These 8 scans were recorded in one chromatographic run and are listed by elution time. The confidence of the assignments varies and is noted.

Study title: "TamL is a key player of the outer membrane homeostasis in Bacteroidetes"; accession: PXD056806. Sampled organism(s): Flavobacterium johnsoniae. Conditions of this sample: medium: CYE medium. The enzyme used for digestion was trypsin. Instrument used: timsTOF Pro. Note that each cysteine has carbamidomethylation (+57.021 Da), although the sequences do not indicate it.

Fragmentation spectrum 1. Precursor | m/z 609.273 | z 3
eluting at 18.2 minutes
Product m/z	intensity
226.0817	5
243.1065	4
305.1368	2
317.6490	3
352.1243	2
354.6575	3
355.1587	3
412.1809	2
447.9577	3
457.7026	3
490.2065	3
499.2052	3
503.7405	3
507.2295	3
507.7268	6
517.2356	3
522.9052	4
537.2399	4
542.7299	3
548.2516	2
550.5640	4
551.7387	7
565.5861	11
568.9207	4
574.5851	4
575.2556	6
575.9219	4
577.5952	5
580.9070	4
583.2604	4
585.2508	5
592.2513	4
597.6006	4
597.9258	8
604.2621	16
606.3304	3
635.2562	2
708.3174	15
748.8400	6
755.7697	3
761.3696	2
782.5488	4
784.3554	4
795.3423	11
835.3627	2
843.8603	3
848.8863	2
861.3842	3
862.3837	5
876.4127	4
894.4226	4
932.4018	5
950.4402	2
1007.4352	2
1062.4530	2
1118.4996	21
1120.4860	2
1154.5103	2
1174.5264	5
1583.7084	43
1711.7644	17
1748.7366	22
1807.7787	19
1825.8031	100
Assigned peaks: y5 (708.3174), y5++ (354.6575), y6 +S (795.3423), y7 +H (932.4018), y9 +LE (1174.5264), y12++ +GQH (748.8400), y13 +S (1583.7084), y14 +Q (1711.7644), b2 +NQ (243.1065), b8 (894.4226), b10 +HS (1118.4996), y7-H2O++ (457.7026), b2-NH3 (226.0817), b6-NH3 (635.2562), b8-H2O (876.4127), b9-H2O++ (507.2295), b9-NH3++ (507.7268), prec (1825.8031)
Possible sequences:
  NQSGQHLEHSPFCER (prob. 99%)
Mods: only the fixed ones | Elemental formula: C75H112N26O26S | Stretches of unproven order: G4-H6, L7-E8, P11-R15

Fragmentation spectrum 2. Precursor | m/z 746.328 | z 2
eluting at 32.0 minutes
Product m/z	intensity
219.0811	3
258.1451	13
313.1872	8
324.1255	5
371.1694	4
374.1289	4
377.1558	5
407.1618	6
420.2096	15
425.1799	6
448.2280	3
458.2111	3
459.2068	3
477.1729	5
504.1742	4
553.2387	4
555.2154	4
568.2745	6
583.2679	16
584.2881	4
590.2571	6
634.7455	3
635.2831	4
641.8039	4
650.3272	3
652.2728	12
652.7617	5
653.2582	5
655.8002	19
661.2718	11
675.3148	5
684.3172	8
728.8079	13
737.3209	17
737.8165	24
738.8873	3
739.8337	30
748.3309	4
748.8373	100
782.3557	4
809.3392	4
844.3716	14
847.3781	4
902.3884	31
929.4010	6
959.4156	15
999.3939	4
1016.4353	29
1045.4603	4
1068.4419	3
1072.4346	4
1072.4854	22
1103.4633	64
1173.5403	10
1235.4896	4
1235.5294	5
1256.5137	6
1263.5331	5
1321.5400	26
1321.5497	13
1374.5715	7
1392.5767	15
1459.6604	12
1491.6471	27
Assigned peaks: y4 (420.2096), y5 +Y (583.2679), y8 +GDF (902.3884), y9 +N (1016.4353), y10 +S (1103.4633), y12 +SM (1321.5400), y12++ (661.2718), y13 +A (1392.5767), b3 +VAS (258.1451), b6 +MSN (590.2571), b10 (1072.4346), y9-NH3 (999.3939), y12-H2O++ (652.2728), y12-NH3++ (652.7617), y13-H2O (1374.5715), b4-H2O (371.1694), b5-H2O (458.2111), prec-H2O++ (737.3209), prec-NH3++ (737.8165), prec (1491.6471), internal-SM (219.0811), internal-SNGD (374.1289), y12-NH3++ iso1 (653.2582)
Possible sequences:
  VASMSNGDFYGSEK (prob. 99%)
Mods: none | Elemental formula: C63H94N16O24S | Stretches of unproven order: G7-F9, G11-K14

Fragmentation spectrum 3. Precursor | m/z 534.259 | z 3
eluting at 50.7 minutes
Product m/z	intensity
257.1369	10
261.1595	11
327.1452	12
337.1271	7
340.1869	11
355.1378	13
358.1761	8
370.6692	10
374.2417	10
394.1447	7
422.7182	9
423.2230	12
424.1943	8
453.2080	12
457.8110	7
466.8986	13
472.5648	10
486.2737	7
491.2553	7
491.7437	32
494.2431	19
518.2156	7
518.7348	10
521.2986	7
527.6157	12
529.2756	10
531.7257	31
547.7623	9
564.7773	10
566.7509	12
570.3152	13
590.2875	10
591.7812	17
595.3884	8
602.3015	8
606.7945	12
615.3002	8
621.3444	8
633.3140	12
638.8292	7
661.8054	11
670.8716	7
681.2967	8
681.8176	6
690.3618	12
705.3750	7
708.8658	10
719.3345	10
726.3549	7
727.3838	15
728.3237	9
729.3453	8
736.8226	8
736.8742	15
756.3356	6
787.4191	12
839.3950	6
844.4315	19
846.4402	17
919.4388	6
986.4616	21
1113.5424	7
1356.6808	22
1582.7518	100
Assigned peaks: y3 +GGK (261.1595), y4 +L (374.2417), y5 +F (521.2986), y7 +HE (787.4191), y8 +G (844.4315), y8++ (422.7182), y9++ +H (491.2553), y10++ +F (564.7773), y11++ +T (615.3002), y12+++ +W (472.5648), y6-NH3 (633.3140), y11-NH3++ (606.7945), b3-NH3 (355.1378), b9-H2O++ (531.7257), b11-H2O++ (661.8054), b13-NH3++ (719.3345)
Possible sequences:
  QGWTFHGHEFLGGK (prob. 99%)
Mods: none | Elemental formula: C75H101N21O19 | Stretches of unproven order: Q1-G2, H8-E9, G12-K14

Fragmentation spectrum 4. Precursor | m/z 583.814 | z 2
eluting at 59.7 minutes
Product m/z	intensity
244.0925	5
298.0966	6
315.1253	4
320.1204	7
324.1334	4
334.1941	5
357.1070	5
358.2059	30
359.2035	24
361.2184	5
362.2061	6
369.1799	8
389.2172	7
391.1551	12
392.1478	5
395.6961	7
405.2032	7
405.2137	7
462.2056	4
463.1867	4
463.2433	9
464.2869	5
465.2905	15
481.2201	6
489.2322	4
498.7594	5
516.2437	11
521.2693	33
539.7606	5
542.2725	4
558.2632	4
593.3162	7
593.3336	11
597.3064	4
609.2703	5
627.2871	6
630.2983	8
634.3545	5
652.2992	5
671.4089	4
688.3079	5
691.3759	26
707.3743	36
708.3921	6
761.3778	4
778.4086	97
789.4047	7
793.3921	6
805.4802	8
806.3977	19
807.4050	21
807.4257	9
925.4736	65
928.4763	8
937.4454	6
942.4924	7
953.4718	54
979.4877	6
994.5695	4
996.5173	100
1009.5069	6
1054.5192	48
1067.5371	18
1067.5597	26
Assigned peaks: y4 (464.2869), y5 +E (593.3336), y6 +N (707.3743), y7 +A (778.4086), y8 +F (925.4736), y8++ (463.2433), y9 +A (996.5173), y9++ (498.7594), y10 +A (1067.5597), b4 (389.2172), y7-NH3 (761.3778), y9-NH3 (979.4877), internal-NE (244.0925)
Possible sequences:
  VAAFANEFIGK (prob. 50%)
  VAAFANEFLGK (prob. 50%)
Leucine and isoleucine cannot be told apart here.
Likely also present: ITFDGLYPNK (2+), giving y3 (358.2059), b3 (362.2061), y4 (521.2693), y5 (634.3545), y6 (691.3759), y8 (953.4718), y9 (1054.5192)

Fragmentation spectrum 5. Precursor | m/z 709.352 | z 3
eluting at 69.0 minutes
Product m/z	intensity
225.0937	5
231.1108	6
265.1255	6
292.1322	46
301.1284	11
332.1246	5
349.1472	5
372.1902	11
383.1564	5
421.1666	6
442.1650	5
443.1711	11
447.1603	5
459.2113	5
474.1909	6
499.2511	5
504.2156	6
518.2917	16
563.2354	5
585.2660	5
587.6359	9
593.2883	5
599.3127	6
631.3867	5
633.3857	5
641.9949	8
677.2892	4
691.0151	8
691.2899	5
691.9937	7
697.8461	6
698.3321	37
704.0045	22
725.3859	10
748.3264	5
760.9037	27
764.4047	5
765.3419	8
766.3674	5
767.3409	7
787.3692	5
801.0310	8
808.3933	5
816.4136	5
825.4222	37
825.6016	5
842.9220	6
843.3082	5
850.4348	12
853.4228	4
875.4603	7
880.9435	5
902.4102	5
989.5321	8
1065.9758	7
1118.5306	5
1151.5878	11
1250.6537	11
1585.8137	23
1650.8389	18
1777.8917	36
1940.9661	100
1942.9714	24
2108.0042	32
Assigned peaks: y4 (518.2917), y5 +L (631.3867), y9 (1151.5878), y10 +V (1250.6537), y12++ +AQ (725.3859), y13++ +A (760.9037), y14++ +E (825.4222), y15 +Q (1777.8917), y16 +Y (1940.9661), b3 +GQY (349.1472), b6 +QEA (677.2892), b7 +A (748.3264), y3-H2O (372.1902), y14-H2O++ (816.4136), y15-NH3++ (880.9435), b3-NH3 (332.1246)
Possible sequences:
  GQYQEAAQVYEDILKENK (prob. 99%)
Mods: none | Elemental formula: C93H144N24O33 | Protein match: BatE-like protein (Fjoh_0723, A5FM15) | Residues: 31-48 | Organism: Flavobacterium johnsoniae | Stretches of unproven order: G1-Q2, Y10-I13, K15-K18

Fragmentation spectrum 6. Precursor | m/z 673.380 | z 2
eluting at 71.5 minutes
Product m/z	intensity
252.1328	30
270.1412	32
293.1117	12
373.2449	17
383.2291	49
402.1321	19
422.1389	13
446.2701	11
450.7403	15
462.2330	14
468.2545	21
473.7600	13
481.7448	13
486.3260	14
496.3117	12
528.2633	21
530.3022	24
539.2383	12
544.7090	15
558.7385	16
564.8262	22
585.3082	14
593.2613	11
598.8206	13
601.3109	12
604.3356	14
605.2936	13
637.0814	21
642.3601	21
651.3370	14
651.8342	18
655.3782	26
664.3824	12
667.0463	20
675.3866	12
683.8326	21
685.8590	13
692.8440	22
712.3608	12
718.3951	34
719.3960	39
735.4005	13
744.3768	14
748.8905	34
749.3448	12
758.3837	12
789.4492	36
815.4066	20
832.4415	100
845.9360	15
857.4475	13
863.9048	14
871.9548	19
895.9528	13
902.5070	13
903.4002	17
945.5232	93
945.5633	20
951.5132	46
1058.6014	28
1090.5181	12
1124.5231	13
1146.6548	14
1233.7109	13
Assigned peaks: y6 (718.3951), y7 +N (832.4415), y8 +I (945.5232), y9 +I (1058.6014), y7-NH3 (815.4066), b3-H2O (270.1412), b4-H2O (383.2291), b5-H2O (496.3117), prec-H2O++ (664.3824)
Possible sequences:
  LSSIINTDELLK (prob. 90%)
Mods: none | Elemental formula: C59H104N14O21 | Protein match: Thiosulfate/3-mercaptopyruvate sulfurtransferase (SAMN05444388_10433, A0A1M5M3I5) | Residues: 19-30 | Organism: Flavobacterium johnsoniae | Stretches of unproven order: L1-S3, T7-K12

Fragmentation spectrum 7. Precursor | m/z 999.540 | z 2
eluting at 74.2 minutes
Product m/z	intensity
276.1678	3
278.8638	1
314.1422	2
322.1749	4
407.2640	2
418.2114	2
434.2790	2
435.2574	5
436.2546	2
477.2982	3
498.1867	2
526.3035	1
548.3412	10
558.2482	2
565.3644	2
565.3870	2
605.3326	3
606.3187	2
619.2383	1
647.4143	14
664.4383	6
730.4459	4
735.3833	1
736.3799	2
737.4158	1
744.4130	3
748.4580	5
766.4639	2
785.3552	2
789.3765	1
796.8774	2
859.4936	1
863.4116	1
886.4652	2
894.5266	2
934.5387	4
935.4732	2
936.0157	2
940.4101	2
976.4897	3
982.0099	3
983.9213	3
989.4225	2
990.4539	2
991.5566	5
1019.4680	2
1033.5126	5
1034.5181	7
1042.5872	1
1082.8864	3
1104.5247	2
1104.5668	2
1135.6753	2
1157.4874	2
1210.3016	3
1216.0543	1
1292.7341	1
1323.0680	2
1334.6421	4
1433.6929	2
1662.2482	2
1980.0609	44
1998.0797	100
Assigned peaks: y2 +TR (276.1678), y5 +ETV (605.3326), y7 +EE (863.4116), y8 +L (976.4897), y9 +G (1033.5126), y10 +A (1104.5668), y12 +TE (1334.6421), y13 +V (1433.6929), b5 (565.3644), b6 +V (664.4383), b8 +TE (894.5266), b11 +AGL (1135.6753), b3-NH3 (322.1749), b4-H2O (434.2790), b4-NH3 (435.2574), b5-NH3 (548.3412), b6-NH3 (647.4143), b7-NH3 (748.4580), prec (1998.0797)
Possible sequences:
  QPIILVTEAGLEEETVTR (prob. 90%)
Mods: none | Elemental formula: C87H148N22O31 | Protein match: Beta-lactamase domain protein (Fjoh_4881, A5FA92) | Residues: 314-331 | Organism: Flavobacterium johnsoniae | Stretches of unproven order: Q1-L5, T7-E8, E14-V16, T17-R18

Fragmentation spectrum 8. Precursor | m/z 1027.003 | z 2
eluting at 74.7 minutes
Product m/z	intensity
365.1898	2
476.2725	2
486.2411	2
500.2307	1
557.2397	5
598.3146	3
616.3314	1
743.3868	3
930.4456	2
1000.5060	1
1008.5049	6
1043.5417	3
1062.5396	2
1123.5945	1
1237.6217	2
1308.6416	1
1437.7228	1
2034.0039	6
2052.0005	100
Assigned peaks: y4 (476.2725), y9 (1062.5396), b6 (557.2397)
Possible sequences:
  (pyro)-QSGMLGLTGYSDLRDIESK (prob. 60%)
Likely also present: IGTSGSLQADIPVDSFVMSK (2+), giving b7 (616.3314), b11 (1043.5417), y11 (1237.6217), y12 (1308.6416)